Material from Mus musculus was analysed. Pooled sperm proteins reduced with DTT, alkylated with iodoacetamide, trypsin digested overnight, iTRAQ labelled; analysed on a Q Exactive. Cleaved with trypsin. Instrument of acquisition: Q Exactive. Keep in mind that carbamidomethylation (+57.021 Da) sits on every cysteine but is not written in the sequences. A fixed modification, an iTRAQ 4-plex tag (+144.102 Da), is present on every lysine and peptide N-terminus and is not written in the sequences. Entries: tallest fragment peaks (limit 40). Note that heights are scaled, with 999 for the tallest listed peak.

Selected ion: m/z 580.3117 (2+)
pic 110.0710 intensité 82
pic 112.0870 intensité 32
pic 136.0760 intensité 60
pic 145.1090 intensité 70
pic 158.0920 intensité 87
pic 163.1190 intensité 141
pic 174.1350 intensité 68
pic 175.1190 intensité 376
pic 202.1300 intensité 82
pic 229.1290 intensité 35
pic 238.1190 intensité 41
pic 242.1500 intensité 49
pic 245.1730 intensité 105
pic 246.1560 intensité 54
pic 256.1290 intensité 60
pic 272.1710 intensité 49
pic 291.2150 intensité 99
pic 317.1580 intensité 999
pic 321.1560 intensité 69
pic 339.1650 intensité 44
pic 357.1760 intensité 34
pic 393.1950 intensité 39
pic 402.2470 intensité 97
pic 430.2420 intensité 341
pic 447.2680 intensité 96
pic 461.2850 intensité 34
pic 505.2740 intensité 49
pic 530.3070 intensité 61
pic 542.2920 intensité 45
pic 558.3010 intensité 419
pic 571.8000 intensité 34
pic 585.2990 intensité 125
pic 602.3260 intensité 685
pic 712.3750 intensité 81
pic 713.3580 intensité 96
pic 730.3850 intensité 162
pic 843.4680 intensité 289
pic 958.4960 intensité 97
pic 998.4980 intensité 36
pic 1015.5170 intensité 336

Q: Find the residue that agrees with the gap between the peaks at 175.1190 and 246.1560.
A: Taking the difference yields 71.0370, in agreement with alanine (A), residue mass 71.0371.

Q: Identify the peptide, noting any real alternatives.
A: GDIQPGTTAR, 0.99

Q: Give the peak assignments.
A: imm. R-NH3 (112.09); whole tag (145.11); y1-NH3 (158.09); a1 (174.14); y1 (175.12); b1 (202.13); y2-NH3 (229.13); int(PGT-H2O) (238.12); int(IQ) (242.15); y2 (246.16); int(PGT) (256.13); b2 (317.16); int(DIQ) (357.18); a3 (402.25); b3 (430.24); y5 (505.27); a4 (530.31); b4 (558.30); precursor-NH3^2 (571.80); y6-NH3 (585.30); y6 (602.33); b6 (712.38); y7-NH3 (713.36); y7 (730.39); y8 (843.47); y9 (958.50)

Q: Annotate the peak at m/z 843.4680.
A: The peak at m/z 843.4680 is assigned to y8, which represents the last 8 residues (IQPGTTAR), charge 1+.